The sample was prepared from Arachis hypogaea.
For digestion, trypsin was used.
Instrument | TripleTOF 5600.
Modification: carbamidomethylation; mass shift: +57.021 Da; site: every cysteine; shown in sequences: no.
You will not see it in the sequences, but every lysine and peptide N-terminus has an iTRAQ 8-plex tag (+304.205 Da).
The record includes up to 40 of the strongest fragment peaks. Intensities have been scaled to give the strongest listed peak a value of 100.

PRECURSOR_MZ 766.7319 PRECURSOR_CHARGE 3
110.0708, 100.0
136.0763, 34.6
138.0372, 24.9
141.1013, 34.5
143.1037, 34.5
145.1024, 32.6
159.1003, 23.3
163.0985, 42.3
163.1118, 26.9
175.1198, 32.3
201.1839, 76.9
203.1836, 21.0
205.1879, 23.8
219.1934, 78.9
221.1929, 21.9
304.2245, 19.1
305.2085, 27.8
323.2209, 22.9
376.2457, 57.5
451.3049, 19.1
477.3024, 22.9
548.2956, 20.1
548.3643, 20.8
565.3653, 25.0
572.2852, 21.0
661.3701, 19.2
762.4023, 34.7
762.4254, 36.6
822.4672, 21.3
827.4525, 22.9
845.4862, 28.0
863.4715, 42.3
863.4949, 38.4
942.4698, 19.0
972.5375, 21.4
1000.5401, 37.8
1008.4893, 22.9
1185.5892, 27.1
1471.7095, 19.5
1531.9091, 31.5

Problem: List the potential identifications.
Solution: ATLGDTHLGGEDFDNK
Chance of being right: 99%

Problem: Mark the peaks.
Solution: imm(H) at 110.0708, cleaved tag at 305.2085, b1 at 376.2457, b2 at 477.3024, b8-H2O++ at 548.2956, y2 at 565.3653, b5 at 762.4254, y4 at 827.4525, b6 at 863.4715, y5 at 942.4698, a7 at 972.5375, b7 at 1000.5401, y8 at 1185.5892, b12 at 1471.7095

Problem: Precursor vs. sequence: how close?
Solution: The calculated m/z is 766.7322, so the error is -0.5 ppm.

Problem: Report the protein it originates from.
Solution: RNase H type-1 domain-containing protein (Ahy_B10g100557, A0A444WX62), residues 243 to 258 (shared; other genes: 1).